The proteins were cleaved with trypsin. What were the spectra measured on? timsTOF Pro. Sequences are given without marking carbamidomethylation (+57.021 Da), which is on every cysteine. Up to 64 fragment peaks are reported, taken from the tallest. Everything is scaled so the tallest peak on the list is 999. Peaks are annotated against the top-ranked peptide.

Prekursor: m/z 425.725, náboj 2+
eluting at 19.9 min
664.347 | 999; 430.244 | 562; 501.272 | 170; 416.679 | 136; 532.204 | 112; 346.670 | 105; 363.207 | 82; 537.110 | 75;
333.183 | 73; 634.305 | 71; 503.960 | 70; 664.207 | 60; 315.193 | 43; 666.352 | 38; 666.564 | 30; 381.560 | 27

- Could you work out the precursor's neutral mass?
  The expression (m/z − 1.00728) × 2 evaluates to 849.435 Da.

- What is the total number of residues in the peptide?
  Length: 7 residues.

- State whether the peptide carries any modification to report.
  None to report.

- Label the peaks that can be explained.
  y(3) +PWK 430.24
y(4) +A 501.27
y(5) +Y 664.35

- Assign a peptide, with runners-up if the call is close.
  SVYAPWK
Certainty: 98%

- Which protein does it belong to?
  SPX domain-containing protein (PDIGIT_LOCUS4102, A0A9W4U7U1), residues 17 to 23.

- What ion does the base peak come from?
  The peak at m/z 664.347 is y(5): the last 5 residues (YAPWK), charge 1+.

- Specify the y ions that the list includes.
  y3, y4 and y5.

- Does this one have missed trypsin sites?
  Zero.